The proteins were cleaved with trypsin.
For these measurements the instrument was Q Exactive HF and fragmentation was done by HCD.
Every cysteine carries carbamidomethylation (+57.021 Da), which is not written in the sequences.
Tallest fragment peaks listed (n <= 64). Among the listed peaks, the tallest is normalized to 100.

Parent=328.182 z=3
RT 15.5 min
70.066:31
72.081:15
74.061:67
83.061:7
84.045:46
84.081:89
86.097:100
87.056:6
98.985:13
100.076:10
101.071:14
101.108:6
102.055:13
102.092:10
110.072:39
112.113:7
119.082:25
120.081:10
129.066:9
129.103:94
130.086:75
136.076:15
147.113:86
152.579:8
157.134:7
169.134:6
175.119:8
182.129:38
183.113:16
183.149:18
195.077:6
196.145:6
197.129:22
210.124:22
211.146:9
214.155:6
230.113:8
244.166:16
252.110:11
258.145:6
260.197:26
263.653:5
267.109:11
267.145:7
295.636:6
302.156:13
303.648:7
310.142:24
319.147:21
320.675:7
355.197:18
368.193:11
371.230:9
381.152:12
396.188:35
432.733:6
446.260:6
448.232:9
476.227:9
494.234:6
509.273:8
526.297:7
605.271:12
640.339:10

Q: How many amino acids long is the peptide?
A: 8 amino acid residues.

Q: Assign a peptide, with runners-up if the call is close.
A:
#1 TQINHEIK (prob. 0.99)

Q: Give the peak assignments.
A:
74.061: y1 2+
84.045: immonium E-H2O
84.081: immonium K-NH3
86.097: immonium L/I
87.056: immonium N
101.071: immonium Q
101.108: immonium K
102.055: immonium E
110.072: immonium H
129.103: y1-H2O
130.086: y1-NH3
147.113: y1
230.113: b2
260.197: y2
263.653: y4 2+
320.675: y5 2+
371.230: y3-H2O
381.152: int NHE
432.733: y7-NH3 2+
494.234: int INHE
509.273: y4-NH3
526.297: y4
640.339: y5

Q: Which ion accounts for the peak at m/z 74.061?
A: Ion: y1 2+. m/z: 74.061. Corresponds to the last residue (K), charge 2+.

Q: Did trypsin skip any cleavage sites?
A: No.